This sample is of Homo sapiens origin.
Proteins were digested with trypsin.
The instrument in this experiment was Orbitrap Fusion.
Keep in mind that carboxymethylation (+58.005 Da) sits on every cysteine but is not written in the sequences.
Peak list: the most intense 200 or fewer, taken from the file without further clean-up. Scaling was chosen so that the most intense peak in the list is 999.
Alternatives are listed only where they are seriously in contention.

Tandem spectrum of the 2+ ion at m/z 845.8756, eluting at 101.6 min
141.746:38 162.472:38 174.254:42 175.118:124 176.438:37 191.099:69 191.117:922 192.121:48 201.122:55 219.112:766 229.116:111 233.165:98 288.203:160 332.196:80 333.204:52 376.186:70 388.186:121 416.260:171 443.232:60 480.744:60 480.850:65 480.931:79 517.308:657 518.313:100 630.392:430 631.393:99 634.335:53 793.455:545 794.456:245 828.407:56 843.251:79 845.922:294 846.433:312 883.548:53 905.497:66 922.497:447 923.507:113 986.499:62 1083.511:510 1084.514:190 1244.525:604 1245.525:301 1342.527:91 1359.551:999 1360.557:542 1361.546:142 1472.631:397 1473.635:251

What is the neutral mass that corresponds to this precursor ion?
Mass (neutral) 1689.737 Da, computed as (m/z − 1.00728) × 2.

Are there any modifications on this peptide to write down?
Modifications to report: none.

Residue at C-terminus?
The residue is arginine (R).

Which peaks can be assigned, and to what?
175.118: y(1); 288.203: y(2); 416.260: y(3); 517.308: y(4); 630.392: y(5); 793.455: y(6); 922.497: y(7); 1083.511: y(8); 1244.525: y(9); 1359.551: y(10); 1472.631: y(11); 219.112: b(2); 332.196: b(3); 1342.527: y(10)-NH3; 191.117: a(2); 201.122: int LD-CO; 229.116: int LD; 376.186: int FLD; 192.121: a(2)+i; 518.313: y(4)+i; 631.393: y(5)+i; 794.456: y(6)+i; 923.507: y(7)+i; 1084.514: y(8)+i; 1245.525: y(9)+i; 1360.557: y(10)+i; 1473.635: y(11)+i

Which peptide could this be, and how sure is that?
AFLDCCEYITQLR
Certainty: 0.99

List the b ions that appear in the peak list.
b2 and b3.

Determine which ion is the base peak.
The peak at m/z 1359.551 is y(10): the last 10 residues (DCCEYITQLR), charge 1+.

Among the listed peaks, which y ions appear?
y1, y2, y3, y4, y5, y6, y7, y8, y9, y10 and y11.

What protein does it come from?
Complement C3 (C3, Q2UVX4, Bos taurus), residues 721 to 733.